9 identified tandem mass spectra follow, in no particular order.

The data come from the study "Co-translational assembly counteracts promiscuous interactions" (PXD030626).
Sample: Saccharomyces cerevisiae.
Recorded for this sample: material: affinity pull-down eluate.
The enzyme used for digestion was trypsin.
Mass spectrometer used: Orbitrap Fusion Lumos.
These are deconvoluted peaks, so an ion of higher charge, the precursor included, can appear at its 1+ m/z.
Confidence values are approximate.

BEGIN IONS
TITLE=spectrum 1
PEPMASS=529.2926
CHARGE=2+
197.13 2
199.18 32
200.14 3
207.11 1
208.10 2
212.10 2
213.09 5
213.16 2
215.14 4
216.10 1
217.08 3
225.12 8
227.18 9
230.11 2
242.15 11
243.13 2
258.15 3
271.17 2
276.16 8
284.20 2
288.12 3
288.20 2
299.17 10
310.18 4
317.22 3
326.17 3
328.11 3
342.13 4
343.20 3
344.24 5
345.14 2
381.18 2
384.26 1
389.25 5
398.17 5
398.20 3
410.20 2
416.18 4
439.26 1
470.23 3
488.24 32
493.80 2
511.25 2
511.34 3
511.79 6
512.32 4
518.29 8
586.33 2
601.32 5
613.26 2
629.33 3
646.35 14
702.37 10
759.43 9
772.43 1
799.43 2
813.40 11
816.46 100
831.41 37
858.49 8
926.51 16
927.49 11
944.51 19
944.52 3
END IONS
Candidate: IIETLPDEK - 0.99
Formula: C47H80N10O17
Intensity explained: 33%
Order not shown by the fragments: P6-D7, E8-K9
Peak identities: y7 (831.41); a2 (199.18); y4 (488.24); y7-18 (813.40); y6 (702.37); b2 (227.18); y2 (276.16); y5 (601.32); internal PDE (342.13); y2-18 (258.15); y4-18 (470.23); internal LPD (326.17); b4-18 (439.26)

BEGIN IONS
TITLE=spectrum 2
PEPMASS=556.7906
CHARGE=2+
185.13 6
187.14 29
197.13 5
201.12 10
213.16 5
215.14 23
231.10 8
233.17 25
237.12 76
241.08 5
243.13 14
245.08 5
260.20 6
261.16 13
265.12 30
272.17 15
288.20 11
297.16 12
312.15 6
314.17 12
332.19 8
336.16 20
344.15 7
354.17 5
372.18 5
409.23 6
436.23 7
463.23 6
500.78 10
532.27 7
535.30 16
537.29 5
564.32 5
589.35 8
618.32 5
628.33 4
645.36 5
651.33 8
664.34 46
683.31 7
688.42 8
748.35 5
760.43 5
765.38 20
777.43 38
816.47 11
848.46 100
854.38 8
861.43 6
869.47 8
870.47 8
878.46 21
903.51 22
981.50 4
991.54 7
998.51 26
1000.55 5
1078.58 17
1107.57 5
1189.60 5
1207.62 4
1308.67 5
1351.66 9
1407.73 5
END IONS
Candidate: TYAIEVFNR - 0.99
Formula: C51H77N13O15
Intensity explained: 39%
Order not shown by the fragments: T1-Y2, F7-R9
Peak identities: y7 (848.46); a2 (237.12); y5 (664.34); y6 (777.43); b2 (265.12); b3 (336.16); y4 (535.30); y3 (436.23)

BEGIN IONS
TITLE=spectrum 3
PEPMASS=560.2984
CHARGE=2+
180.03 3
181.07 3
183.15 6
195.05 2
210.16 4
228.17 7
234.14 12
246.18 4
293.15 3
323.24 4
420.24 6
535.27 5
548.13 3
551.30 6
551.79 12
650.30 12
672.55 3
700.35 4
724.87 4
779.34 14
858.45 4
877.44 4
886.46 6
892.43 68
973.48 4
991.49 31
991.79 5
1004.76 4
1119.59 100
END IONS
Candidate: KVLEDDSVSK - 0.99
Formula: C47H82N12O19
Intensity explained: 87%
Order not shown by the fragments: S7-V8
Peak identities: parent (1119.59); y8 (892.43); y9 (991.49); y7 (779.34); parent-17^2 (551.79); y2 (234.14); y6 (650.30); b2 (228.17); b8 (886.46); parent-18^2 (551.30); y4 (420.24); y5 (535.27); b2-18 (210.16); b9 (973.48); b3-18 (323.24); a8 (858.45); b6 (700.35)

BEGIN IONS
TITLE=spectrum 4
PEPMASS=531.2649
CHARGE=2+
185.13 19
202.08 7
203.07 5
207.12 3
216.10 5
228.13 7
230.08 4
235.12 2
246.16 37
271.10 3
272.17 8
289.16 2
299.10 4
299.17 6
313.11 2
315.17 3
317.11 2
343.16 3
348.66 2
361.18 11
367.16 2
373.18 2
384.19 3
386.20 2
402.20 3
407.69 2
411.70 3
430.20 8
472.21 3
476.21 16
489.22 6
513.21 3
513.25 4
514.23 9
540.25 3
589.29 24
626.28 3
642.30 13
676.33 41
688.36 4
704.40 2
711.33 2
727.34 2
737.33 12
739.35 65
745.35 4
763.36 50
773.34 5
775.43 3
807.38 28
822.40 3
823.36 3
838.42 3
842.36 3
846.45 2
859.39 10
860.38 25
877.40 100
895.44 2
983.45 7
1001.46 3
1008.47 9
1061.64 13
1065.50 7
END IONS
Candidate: ALNSSLDDAR - 0.99
Formula: C42H72N14O18
Intensity explained: 57%
Order not shown by the fragments: A1-L2, A9-R10
Peak identities: y8 (877.40); y7 (763.36); y6 (676.33); y2 (246.16); y8-17 (860.38); y5 (589.29); b2 (185.13); y4 (476.21); y3 (361.18); y8-18 (859.39); y8-18^2 (430.20); internal LN (228.13); internal NS (202.08); b3 (299.17); y7-18 (745.35); internal LNS (315.17); internal LNSS (402.20); b4 (386.20); y7-18^2 (373.18)

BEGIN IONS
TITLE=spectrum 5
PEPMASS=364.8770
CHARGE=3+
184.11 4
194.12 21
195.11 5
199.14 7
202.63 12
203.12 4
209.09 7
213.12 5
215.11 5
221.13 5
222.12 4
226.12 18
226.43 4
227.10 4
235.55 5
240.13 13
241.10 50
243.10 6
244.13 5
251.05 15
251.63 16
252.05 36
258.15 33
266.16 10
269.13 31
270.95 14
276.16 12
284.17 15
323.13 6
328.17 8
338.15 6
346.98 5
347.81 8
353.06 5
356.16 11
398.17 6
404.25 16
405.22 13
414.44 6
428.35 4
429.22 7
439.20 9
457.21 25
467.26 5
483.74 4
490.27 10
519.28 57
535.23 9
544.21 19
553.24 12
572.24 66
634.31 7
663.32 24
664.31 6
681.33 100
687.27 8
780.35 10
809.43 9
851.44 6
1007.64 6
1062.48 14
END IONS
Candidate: IGIKPNGEHK - 0.90
Formula: C48H81N15O14
Intensity explained: 22%
Order not shown by the fragments: G2-I3, P5-E8, H9-K10
Peak identities: y6 (681.33); y6-18 (663.32); y2 (284.17); y7^2 (405.22); y9^2 (490.27); y2-18 (266.16); internal PNGEH (535.23); y7 (809.43); internal PNGE (398.17)

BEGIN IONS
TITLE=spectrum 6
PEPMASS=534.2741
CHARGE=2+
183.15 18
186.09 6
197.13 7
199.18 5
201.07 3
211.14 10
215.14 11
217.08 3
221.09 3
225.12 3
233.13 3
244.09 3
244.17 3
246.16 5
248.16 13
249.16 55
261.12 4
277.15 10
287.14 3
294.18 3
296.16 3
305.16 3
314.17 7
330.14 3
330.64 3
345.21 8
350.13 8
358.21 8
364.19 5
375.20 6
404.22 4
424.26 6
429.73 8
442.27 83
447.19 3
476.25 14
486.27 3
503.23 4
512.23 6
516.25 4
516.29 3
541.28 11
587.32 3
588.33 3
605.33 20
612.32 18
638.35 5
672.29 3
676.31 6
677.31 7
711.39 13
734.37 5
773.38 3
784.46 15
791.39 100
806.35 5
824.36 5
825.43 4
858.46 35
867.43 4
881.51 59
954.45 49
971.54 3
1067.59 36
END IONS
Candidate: IYGEYPPTK - 0.99
Formula: C51H74N10O15
Intensity explained: 49%
Order not shown by the fragments: T8-K9
Peak identities: y7 (791.39); y4 (442.27); a2 (249.16); y8 (954.45); y5 (605.33); y2 (248.16); b2 (277.15); internal YGE (350.13); y3 (345.21); y4-18 (424.26); y6 (734.37); internal YP (261.12); y7-18 (773.38); internal GEYP (447.19); internal YG (221.09); internal YP-28 (233.13); internal PPT (296.16); y5-18 (587.32)

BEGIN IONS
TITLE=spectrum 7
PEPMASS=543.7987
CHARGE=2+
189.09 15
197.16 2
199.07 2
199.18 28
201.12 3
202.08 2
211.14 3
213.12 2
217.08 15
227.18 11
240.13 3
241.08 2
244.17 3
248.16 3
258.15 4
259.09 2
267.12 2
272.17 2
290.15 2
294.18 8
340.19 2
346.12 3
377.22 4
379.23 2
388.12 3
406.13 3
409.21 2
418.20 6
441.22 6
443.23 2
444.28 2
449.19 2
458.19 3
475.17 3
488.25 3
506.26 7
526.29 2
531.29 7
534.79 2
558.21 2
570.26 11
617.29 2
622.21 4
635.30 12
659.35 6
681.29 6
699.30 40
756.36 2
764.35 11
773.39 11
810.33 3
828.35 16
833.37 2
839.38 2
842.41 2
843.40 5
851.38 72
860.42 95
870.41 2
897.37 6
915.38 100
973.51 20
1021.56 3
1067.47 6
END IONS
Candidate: ILSNQLQDR - 0.99
Formula: C45H79N15O16
Intensity explained: 32%
Order not shown by the fragments: D8-R9
Peak identities: y7 (860.42); a2 (199.18); y8 (973.51); y6 (773.39); b2 (227.18); y4 (531.29); y5 (659.35); y3 (418.20); y7-17 (843.40); y2 (290.15); internal LSNQ (443.23); y7-18 (842.41); y6-17 (756.36); parent-18^2 (534.79)

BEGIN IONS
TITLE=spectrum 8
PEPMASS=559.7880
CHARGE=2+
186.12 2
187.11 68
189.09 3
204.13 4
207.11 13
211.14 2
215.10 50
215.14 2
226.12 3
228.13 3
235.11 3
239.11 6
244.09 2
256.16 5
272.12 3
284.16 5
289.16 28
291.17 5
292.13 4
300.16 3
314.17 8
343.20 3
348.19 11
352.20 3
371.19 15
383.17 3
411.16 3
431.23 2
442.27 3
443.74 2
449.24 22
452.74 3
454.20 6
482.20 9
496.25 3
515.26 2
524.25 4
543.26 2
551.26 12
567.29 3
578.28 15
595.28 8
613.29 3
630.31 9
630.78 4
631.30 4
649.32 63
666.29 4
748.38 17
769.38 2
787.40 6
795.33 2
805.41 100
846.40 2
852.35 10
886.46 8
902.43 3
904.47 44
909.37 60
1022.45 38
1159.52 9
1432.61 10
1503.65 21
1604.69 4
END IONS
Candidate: DVVGVAETGSGK - 0.99
Formula: C46H79N13O19
Intensity explained: 60%
Order not shown by the fragments: D1-V2, G11-K12
Peak identities: y9 (805.41); a2 (187.11); y7 (649.32); b2 (215.10); y10 (904.47); y5 (449.24); y8 (748.38); b4 (371.19); y6 (578.28); y4 (348.19); y10-18 (886.46); b3 (314.17); y9-18 (787.40); internal VVG (256.16); y3 (291.17); y2 (204.13); y7-18 (631.30); internal VAE (300.16); internal GVA (228.13); a4 (343.20); y10^2 (452.74); y5-18 (431.23); y10-18^2 (443.74); y2-18 (186.12)

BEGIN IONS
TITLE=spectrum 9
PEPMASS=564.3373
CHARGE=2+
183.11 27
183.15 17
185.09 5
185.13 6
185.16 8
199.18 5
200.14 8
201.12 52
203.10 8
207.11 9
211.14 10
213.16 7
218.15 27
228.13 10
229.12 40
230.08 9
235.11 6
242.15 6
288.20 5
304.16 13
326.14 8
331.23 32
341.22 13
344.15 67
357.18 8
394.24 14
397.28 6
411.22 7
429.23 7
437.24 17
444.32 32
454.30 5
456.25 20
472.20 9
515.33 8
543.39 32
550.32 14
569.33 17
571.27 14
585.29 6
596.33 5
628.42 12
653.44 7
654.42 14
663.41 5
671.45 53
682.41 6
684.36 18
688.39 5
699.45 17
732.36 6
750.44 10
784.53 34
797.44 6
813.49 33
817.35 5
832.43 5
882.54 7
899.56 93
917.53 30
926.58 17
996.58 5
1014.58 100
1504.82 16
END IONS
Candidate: LDDLQVILAK - 0.99
Formula: C51H90N12O16
Intensity explained: 65%
Order not shown by the fragments: A9-K10
Peak identities: y9 (1014.58); y8 (899.56); b3 (344.15); y6 (671.45); a2 (201.12); b2 (229.12); y7 (784.53); y3 (331.23); y4 (444.32); y5 (543.39); y2 (218.15); internal DLQV (456.25); b6 (684.36); y6-17 (654.42); internal LQV (341.22); internal QV (228.13); internal DDLQ (472.20); internal DLQ (357.18); y2-18 (200.14); b3-18 (326.14); internal VI-28 (185.16); internal VI (213.16); internal LA (185.13); b5 (585.29); b7 (797.44); internal LQ (242.15); internal VILA (397.28); internal LQVI (454.30); y9-18 (996.58)